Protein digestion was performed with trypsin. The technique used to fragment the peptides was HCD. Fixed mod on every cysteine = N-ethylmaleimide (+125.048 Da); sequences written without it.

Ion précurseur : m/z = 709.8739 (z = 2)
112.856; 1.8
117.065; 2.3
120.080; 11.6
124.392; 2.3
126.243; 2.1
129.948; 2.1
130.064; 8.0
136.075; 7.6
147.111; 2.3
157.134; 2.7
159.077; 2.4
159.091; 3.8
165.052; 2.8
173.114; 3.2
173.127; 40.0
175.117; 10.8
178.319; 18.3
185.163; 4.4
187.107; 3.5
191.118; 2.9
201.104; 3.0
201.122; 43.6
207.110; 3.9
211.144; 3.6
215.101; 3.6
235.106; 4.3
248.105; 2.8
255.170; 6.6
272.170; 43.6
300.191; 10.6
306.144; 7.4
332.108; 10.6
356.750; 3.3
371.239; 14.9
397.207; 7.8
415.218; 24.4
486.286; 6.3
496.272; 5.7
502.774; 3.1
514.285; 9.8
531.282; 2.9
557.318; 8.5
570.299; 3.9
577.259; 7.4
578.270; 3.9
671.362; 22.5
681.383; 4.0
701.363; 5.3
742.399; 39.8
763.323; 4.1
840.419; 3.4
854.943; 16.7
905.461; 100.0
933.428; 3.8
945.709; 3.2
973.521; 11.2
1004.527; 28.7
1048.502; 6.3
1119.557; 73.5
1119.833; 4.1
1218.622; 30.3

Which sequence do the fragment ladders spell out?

Since the precursor at m/z 709.8739 has charge 2+, its neutral mass is 1417.733 Da.

y ladder from the C-terminus, baseline water + proton = 19.018:
y1 175.117: +156.099 = R
y2 272.170: +97.053 = P
y3 371.239: +99.069 = V
y4 557.318: +186.079 = W
y5 671.362: +114.044 = N
y6 742.399: +71.037 = A
y7 905.461: +163.062 = Y
y8 1004.527: +99.066 = V
y9 1119.557: +115.030 = D
y10 1218.622: +99.065 = V
From the last y ion up to MH+: 200.12 = a gap that could be L/I + S, or T + V

The b ladder begins at 1.007 (a proton) and is read from the N-terminus:
b2 201.122: +200.115 = a gap that could be L/I + S, or T + V
b3 300.191: +99.069 = V
b4 415.218: +115.027 = D
b5 514.285: +99.067 = V
b ion 1048.502: +534.217 = an unread stretch
From the end of the b ladder to the whole peptide (MH+, less water): 352.23 = an unread stretch

So far the sequence reads <200.115>VDVYANWVPR, with masses in place of the unread parts.

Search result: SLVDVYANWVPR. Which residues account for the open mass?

- SL: calculated 200.116, observed 200.115
Calculated mass 1417.735 Da; observed 1417.733 Da.

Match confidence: secure
Fragment assignments: {"175.12": "y1", "272.17": "y2", "371.24": "y3", "557.32": "y4", "671.36": "y5", "742.40": "y6", "905.46": "y7", "1004.53": "y8", "1119.56": "y9", "1218.62": "y10", "201.12": "b2", "300.19": "b3", "415.22": "b4", "514.29": "b5", "1048.50": "b9", "397.21": "b4-H2O", "496.27": "b5-H2O", "173.13": "a2", "701.36": "precursor-NH3^2", "187.11": "internal-VD-CO", "207.11": "internal-YA-CO", "215.10": "internal-VD", "235.11": "internal-YA", "136.08": "imm Y", "159.09": "imm W"}